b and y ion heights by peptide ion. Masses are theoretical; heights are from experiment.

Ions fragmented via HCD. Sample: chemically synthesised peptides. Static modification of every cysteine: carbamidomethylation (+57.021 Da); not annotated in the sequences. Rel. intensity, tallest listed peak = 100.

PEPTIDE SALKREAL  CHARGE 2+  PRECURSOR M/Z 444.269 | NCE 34
132.1019 / 34% (y1)
159.0764 / 55% (b2)
203.1390 / 5% (y2)
272.1605 / 7% (b3)
308.6925 / 18% (y5^2)
343.2032 / 6% (b6^2)
365.2345 / 98% (y6^2)
378.7218 / 23% (b7^2)
400.7531 / 53% (y7^2)
488.2827 / 42% (y4)
556.3566 / 4% (b5)
616.3777 / 100% (y5)
685.3992 / 6% (b6)
729.4617 / 79% (y6)
756.4363 / 12% (b7)

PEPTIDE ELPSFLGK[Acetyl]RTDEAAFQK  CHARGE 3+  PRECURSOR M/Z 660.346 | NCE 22
243.1339 / 12% (b2)
533.2698 / 2% (y9^2)
646.8333 / 28% (y11^2)
703.3754 / 16% (y12^2)
776.9095 / 9% (y13^2)
820.4255 / 14% (y14^2)
868.9520 / 100% (y15^2)

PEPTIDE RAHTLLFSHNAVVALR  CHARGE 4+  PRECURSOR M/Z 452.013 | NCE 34
175.1190 / 74% (y1)
183.1059 / 22% (b3^2)
233.6297 / 38% (b4^2)
288.2030 / 17% (y2)
290.1717 / 21% (b5^2)
346.7137 / 8% (b6^2)
355.1980 / 16% (b9^3)
359.2401 / 42% (y3)
365.2044 / 50% (b3)
393.2123 / 25% (b10^3)
440.2616 / 26% (y8^2)
458.3085 / 100% (y4)
466.2521 / 33% (b4)
483.7776 / 12% (y9^2)
532.2934 / 8% (b9^2)
544.3107 / 10% (b15^3)
557.3118 / 13% (y10^2)
557.3770 / 49% (y5)
579.3362 / 25% (b5)
589.3149 / 15% (b10^2)
613.8538 / 20% (y11^2)
624.8334 / 8% (b11^2)
628.4141 / 60% (y6)
692.4202 / 21% (b6)
742.4570 / 60% (y7)
879.5159 / 11% (y8)
926.5207 / 9% (b8)
966.5479 / 15% (y9)

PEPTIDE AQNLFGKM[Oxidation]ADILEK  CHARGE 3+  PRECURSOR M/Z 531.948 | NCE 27
147.1128 / 5% (y1)
200.1030 / 26% (b2)
276.1554 / 3% (y2)
314.1459 / 8% (b3)
389.2395 / 4% (y3)
418.2151 / 2% (y7^2)
427.2299 / 3% (b4)
482.2626 / 2% (y8^2)
502.3235 / 5% (y4)
510.7733 / 13% (y9^2)
584.3076 / 34% (y10^2)
617.3505 / 4% (y5)
640.8496 / 16% (y11^2)
688.3876 / 6% (y6)
697.8710 / 100% (y12^2)
761.9003 / 6% (y13^2)
835.4230 / 6% (y7)
1020.5394 / 4% (y9)
1167.6078 / 2% (y10)

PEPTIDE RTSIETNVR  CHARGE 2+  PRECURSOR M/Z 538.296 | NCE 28
175.1190 / 100% (y1)
258.1561 / 6% (b2)
274.1874 / 9% (y2)
344.6848 / 2% (b6^2)
345.1881 / 7% (b3)
388.2303 / 3% (y3)
401.7063 / 3% (b7^2)
451.2405 / 8% (b8^2)
458.2722 / 15% (b4)
489.2780 / 72% (y4)
587.3148 / 85% (b5)
618.3206 / 11% (y5)
688.3624 / 13% (b6)
802.4053 / 53% (b7)
818.4366 / 22% (y7)
901.4738 / 53% (b8)
919.4843 / 61% (y8)

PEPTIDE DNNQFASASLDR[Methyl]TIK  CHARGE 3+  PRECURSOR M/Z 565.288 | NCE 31
147.1128 / 14% (y1)
230.0771 / 31% (b2)
260.1969 / 4% (y2)
266.1843 / 3% (y4^2)
344.1201 / 10% (b3)
361.2445 / 2% (y3)
380.2398 / 3% (y6^2)
423.7558 / 12% (y7^2)
459.2744 / 15% (y8^2)
472.1786 / 5% (b4)
502.7904 / 49% (y9^2)
531.3613 / 12% (y4)
538.3090 / 100% (y10^2)
611.8431 / 78% (y11^2)
619.2471 / 2% (b5)
646.3882 / 11% (y5)
675.8724 / 19% (y12^2)
732.8939 / 29% (y13^2)
759.4723 / 10% (y6)
846.5043 / 21% (y7)
917.5414 / 12% (y8)
1004.5735 / 20% (y9)
1075.6106 / 13% (y10)
1222.6790 / 6% (y11)

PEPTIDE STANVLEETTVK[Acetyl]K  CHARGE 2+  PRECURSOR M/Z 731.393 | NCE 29
147.1128 / 5% (y1)
189.0870 / 12% (b2)
260.1241 / 3% (b3)
317.2183 / 47% (y2)
374.1670 / 22% (b4)
416.2867 / 10% (y3)
473.2354 / 29% (b5)
517.3344 / 12% (y4)
586.3195 / 5% (b6)
618.3821 / 18% (y5)
715.3621 / 2% (b7)
747.4247 / 25% (y6)
844.4047 / 1% (b8)
876.4673 / 50% (y7)
989.5513 / 100% (y8)
1088.6198 / 16% (y9)
1202.6627 / 14% (y10)
1273.6998 / 9% (y11)

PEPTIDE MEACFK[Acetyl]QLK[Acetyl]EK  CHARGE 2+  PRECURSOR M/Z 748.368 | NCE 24
147.1128 / 15% (y1)
261.0904 / 56% (b2)
276.1554 / 28% (y2)
332.1275 / 34% (b3)
446.2609 / 46% (y3)
492.1581 / 17% (b4)
502.7924 / 7% (y7^2)
559.3450 / 32% (y4)
582.8077 / 47% (y8^2)
618.3263 / 100% (y9^2)
639.2265 / 8% (b5)
682.8476 / 9% (y10^2)
687.4036 / 54% (y5)
809.3320 / 14% (b6)
857.5091 / 57% (y6)
937.3906 / 8% (b7)
1004.5775 / 72% (y7)
1050.4747 / 13% (b8)
1164.6082 / 53% (y8)
1220.5802 / 12% (b9)
1235.6453 / 73% (y9)
1349.6228 / 8% (b10)
1364.6879 / 5% (y10)

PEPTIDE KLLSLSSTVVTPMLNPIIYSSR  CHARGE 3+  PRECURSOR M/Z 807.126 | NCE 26
175.1190 / 15% (y1)
418.2372 / 27% (y7^2)
465.2870 / 10% (b9^2)
475.2587 / 10% (y8^2)
512.2463 / 15% (y4)
565.3450 / 17% (b11^2)
597.3210 / 10% (y10^2)
613.8714 / 15% (b12^2)
625.3304 / 21% (y5)
645.8474 / 75% (y11^2)
679.3916 / 15% (b13^2)
696.3712 / 15% (y12^2)
830.4982 / 12% (b8)
835.4672 / 100% (y7)
929.5666 / 40% (b9)
949.5101 / 65% (y8)
1028.6350 / 38% (b10)
1062.5942 / 23% (y9)
1129.6827 / 58% (b11)
1193.6348 / 10% (y10)
1290.6875 / 77% (y11)
1357.7760 / 8% (b13)
1391.7351 / 13% (y12)

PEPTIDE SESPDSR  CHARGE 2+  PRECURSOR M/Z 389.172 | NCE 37
175.1190 / 28% (y1)
217.0819 / 27% (b2)
237.6190 / 19% (y4^2)
262.1510 / 100% (y2)
377.1779 / 18% (y3)
474.2307 / 15% (y4)
561.2627 / 28% (y5)

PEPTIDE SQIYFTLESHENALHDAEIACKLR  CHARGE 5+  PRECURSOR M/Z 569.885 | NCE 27
175.1190 / 3% (y1)
216.0979 / 100% (b2)
288.2030 / 2% (y2)
324.1865 / 2% (y5^2)
329.1819 / 15% (b3)
380.7285 / 6% (y6^2)
404.8766 / 3% (y10^3)
416.2980 / 3% (y3)
480.7684 / 3% (y8^2)
492.2453 / 2% (b4)
538.2819 / 6% (y9^2)
547.2789 / 1% (y14^3)
576.3286 / 6% (y4)
592.9651 / 7% (y15^3)
606.8113 / 15% (y10^2)
621.9758 / 17% (y16^3)
639.3137 / 1% (b5)
647.3657 / 9% (y5)
663.3533 / 3% (y11^2)
664.9901 / 20% (y17^3)
698.8719 / 2% (y12^2)
702.6848 / 36% (y18^3)
736.3673 / 88% (y19^3)
740.3614 / 2% (b6)
755.8934 / 6% (y13^2)
760.4498 / 5% (y6)
785.3901 / 85% (y20^3)
820.4147 / 5% (y14^2)
839.7446 / 21% (y21^3)
888.9442 / 5% (y15^2)
889.4924 / 2% (y7)
932.4601 / 7% (y16^2)
960.5295 / 3% (y8)
996.9814 / 4% (y17^2)
1053.5234 / 4% (y18^2)
1075.5564 / 4% (y9)
1104.0474 / 2% (y19^2)

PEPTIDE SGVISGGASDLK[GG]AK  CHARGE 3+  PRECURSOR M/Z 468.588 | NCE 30
145.0608 / 34% (b2)
147.1128 / 15% (y1)
218.1499 / 34% (y2)
244.1292 / 84% (b3)
287.1896 / 5% (y4^2)
344.7030 / 2% (y5^2)
357.2133 / 11% (b4)
388.2191 / 9% (y6^2)
423.7376 / 10% (y7^2)
444.2453 / 5% (b5)
452.2484 / 11% (y8^2)
460.2878 / 86% (y3)
480.7591 / 17% (y9^2)
501.2667 / 3% (b6)
524.2751 / 35% (y10^2)
558.2882 / 19% (b7)
573.3719 / 57% (y4)
580.8171 / 14% (y11^2)
629.3253 / 13% (b8)
688.3988 / 60% (y5)
716.3574 / 1% (b9)
775.4308 / 100% (y6)
831.3843 / 5% (b10)
846.4680 / 22% (y7)
903.4894 / 25% (y8)
944.4683 / 2% (b11)
960.5109 / 47% (y9)
1047.5430 / 63% (y10)